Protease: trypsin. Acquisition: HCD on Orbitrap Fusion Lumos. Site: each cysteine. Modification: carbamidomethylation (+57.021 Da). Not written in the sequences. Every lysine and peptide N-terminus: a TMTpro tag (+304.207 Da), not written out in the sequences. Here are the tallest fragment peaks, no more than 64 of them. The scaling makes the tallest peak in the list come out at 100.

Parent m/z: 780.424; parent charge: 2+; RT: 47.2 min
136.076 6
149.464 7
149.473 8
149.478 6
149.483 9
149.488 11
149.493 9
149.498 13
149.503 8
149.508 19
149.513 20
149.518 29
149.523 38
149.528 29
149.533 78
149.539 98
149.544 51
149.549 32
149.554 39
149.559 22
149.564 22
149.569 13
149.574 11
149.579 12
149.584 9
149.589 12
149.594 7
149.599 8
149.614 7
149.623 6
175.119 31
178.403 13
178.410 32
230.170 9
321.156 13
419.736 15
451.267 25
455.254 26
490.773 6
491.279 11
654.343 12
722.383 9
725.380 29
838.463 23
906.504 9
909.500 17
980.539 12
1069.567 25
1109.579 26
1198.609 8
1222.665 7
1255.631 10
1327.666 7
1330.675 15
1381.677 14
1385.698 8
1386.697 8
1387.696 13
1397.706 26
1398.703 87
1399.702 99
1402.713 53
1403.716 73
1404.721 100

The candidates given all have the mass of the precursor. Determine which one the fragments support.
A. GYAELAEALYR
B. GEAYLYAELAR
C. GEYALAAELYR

GEYALAAELYR, listed as C. The counts of b and y ions that match are 9 for A, 7 for B and 14 for C.

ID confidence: 99%
Annotation:
175.119: y1
451.267: y3
722.383: y6
906.504: y8
1069.567: y9
1198.609: y10
491.279: b2
654.343: b3
725.380: b4
838.463: b5
909.500: b6
980.539: b7
1109.579: b8
1222.665: b9
321.156: y2-NH3
136.076: Y immonium